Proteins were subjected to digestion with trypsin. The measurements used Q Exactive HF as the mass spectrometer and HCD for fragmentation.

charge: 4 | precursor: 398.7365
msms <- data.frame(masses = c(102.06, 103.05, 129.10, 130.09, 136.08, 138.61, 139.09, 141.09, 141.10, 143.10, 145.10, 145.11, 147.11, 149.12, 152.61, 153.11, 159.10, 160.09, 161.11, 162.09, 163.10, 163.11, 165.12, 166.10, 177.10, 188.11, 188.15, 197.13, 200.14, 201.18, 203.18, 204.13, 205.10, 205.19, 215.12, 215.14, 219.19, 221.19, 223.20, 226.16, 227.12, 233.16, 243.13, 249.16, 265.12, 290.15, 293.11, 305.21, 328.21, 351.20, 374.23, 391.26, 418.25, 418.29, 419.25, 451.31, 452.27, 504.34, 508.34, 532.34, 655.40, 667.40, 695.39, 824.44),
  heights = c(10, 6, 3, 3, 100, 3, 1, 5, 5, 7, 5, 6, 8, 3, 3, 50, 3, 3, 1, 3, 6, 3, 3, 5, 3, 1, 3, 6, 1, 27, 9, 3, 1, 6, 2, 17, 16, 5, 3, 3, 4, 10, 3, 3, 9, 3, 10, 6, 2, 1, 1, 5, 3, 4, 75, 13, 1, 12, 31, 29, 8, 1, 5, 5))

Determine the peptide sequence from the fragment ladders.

Given a precursor m/z of 398.7365 and a charge of 4+, the neutral mass equals 1590.917 Da.

The y ions, taken from the C-terminus, build up from water plus a proton (19.018):
y1 451.31: +432.29 = K(+304.21)
y2 508.34: +57.03 = G
y3 655.40: +147.06 = F
Going from the last y ion to the whole peptide (MH+): 936.52 = residues left unassigned

b series (read from the N-terminus; start 1.007, a proton):
b1 419.25: +418.24 = N with the terminal +304.21
b2 532.34: +113.09 = L/I
b3 695.39: +163.05 = Y
b4 824.44: +129.05 = E

Across the two ladders, b 824.44 to the complement of y 655.40: 113.09 = L/I

Answer: the peptide is (+304.21)-NIYELFGK(+304.21), with calculated mass 1590.923 Da. The steps do not tell L from I, so the letters chosen there are not shown by the ladders.

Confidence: 99%
Marked peaks: y1+ at 451.31, y1++ at 226.16, y2+ at 508.34, y3+ at 655.40, y3++ at 328.21, b1+ at 419.25, b2+ at 532.34, b3+ at 695.39, b4+ at 824.44, a1+ at 391.26, a2+ at 504.34, a3+ at 667.40, internal FG-CO at 177.10, internal FG at 205.10, internal EL-CO at 215.14, internal EL at 243.13, internal YE-CO at 265.12, internal YE at 293.11, imm E at 102.06, imm Y at 136.08, intact tag at 305.21